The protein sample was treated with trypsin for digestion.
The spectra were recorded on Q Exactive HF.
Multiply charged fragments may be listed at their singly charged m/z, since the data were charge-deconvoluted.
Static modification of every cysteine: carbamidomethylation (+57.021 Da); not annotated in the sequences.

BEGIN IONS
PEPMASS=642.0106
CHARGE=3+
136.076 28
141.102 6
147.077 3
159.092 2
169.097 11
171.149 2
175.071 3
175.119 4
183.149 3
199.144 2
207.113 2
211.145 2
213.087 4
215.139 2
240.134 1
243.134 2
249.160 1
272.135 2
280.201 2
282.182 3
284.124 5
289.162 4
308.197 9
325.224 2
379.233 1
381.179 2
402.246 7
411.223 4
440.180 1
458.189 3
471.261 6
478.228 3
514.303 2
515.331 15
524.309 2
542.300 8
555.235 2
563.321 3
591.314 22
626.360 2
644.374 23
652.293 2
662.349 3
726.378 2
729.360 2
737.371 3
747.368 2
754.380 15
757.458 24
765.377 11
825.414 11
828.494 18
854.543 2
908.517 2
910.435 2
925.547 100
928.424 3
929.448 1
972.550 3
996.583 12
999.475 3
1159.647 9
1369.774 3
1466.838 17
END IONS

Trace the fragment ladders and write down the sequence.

At charge 3+, a precursor m/z of 642.0106 gives a neutral mass of 1923.010 Da.

The y ions, taken from the C-terminus, build up from water plus a proton (19.018):
y1 175.119: +156.101 = R
y2 289.162: +114.043 = N
y3 402.246: +113.084 = L/I
y4 515.331: +113.085 = L/I
y5 644.374: +129.043 = E
y6 757.458: +113.084 = L/I
y7 828.494: +71.036 = A
y8 925.547: +97.053 = P
y9 996.583: +71.036 = A
y10 1159.647: +163.064 = Y
y12 1369.774: +210.127 = possibly L/I + P (order not shown)
y13 1466.838: +97.064 = P
Final y -> MH+: 457.18 = an unassigned stretch

b ions: N-terminus first, starting mass one proton (1.007):
b2 175.071: +174.064 = a gap consistent with S + S
b 458.189: +283.118 = possibly P + W (order not shown)
b 652.293: +194.104 = a gap consistent with P + P
b 765.377: +113.084 = L/I
b 999.475: +234.098 = possibly A + Y, or F + S, or H + P (order not shown)

The complement of y 1369.774 lies 97.04 from b 652.293: P

These singly charged ions give only part of the sequence: [gap 174.064][gap 283.118]PPLYAPALELLNR. Read L as L or I.

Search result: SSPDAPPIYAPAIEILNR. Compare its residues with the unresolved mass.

174.064 Da is SS, whose residues add up to 174.064.
283.118 Da is PDA, whose residues add up to 283.117.
Its calculated mass is 1923.010 Da, and the precursor gives 1923.010.

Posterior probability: 0.99
Interpreted peaks: y1+ (175.12); y2+ (289.16); y3+ (402.25); y4+ (515.33); y5+ (644.37); y6+ (757.46); y6++ (379.23); y7+ (828.49); y8+ (925.55); y9+ (996.58); y10+ (1159.65); y12+ (1369.77); y13+ (1466.84); b2+ (175.07); b5+ (458.19); b7+ (652.29); b8+ (765.38); b10+ (999.48); y2-NH3+ (272.14); y5-H2O+ (626.36); y8-NH3+ (908.52); b5-H2O+ (440.18); b8-H2O+ (747.37); b9-H2O+ (910.44); a2+ (147.08); internal-AP-CO (141.10); internal-AP (169.10); internal-PI-CO (183.15); internal-PI (211.15); internal-PD (213.09); internal-IE-CO (215.14); internal-APA (240.13); internal-IE (243.13); internal-PAI (282.18); internal-PDA (284.12); internal-PPI (308.20); internal-PDAP (381.18); internal-PAIE (411.22); internal-PPIY (471.26); internal-PDAPP (478.23); internal-PAIEI (524.31); internal-PPIYA (542.30); internal-PDAPPI (591.31); immonium Y (136.08)